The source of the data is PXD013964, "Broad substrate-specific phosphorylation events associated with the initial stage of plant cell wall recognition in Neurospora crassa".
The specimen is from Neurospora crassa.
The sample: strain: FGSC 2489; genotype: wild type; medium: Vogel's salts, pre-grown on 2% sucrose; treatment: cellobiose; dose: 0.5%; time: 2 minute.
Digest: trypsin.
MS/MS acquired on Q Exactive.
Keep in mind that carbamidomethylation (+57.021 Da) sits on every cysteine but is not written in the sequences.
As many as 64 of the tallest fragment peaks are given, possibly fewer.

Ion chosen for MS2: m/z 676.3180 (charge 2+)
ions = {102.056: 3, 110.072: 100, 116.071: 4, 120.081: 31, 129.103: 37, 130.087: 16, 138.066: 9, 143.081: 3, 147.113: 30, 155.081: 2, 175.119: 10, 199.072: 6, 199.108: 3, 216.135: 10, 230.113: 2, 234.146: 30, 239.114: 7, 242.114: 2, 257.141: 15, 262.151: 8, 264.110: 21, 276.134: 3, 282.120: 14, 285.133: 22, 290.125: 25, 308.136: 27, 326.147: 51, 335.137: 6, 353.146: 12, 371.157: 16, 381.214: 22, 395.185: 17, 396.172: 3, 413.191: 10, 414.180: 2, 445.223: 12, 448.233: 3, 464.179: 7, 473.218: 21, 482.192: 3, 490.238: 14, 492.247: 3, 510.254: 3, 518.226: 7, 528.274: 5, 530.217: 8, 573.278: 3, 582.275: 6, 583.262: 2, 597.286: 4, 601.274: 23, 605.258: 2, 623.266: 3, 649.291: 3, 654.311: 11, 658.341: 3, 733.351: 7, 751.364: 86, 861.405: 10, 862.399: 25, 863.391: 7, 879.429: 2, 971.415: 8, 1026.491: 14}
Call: STHFQPGSEFSK - secure
Calculated monoisotopic mass: 1350.6204 Da; Precursor mass error: +0.8 ppm; Cleavages seen: 10 of 11; Source protein: CTP synthase (pyr-7, Q7RZV2); Location: 457-468; Protein's organism: Neurospora crassa; Precursor neutral mass: 1350.621 Da; Stretches of unproven order: S1-T2
Marked peaks: 102.06 [immonium E], 110.07 [immonium H], 120.08 [immonium F], 129.10 [y1-H2O], 130.09 [y1-NH3], 147.11 [y1], 155.08 [internal-PG], 216.14 [y2-H2O], 234.15 [y2], 239.11 [internal-TH], 242.11 [internal-PGS], 257.14 [internal-HF-CO], 276.13 [internal-FQ], 285.13 [internal-HF], 308.14 [b3-H2O], 326.15 [b3], 371.16 [internal-PGSE], 381.21 [y3], 413.19 [internal-HFQ], 445.22 [a4], 473.22 [b4], 492.25 [y4-H2O], 510.25 [y4], 518.23 [internal-PGSEF], 573.28 [y10-H2O++], 582.28 [y10++], 583.26 [b5-H2O], 597.29 [y5], 601.27 [b5], 605.26 [internal-PGSEFS], 654.31 [y6], 733.35 [y7-H2O], 751.36 [y7], 861.41 [y8-H2O], 862.40 [y8-NH3], 879.43 [y8], 971.42 [b9], 1026.49 [y9]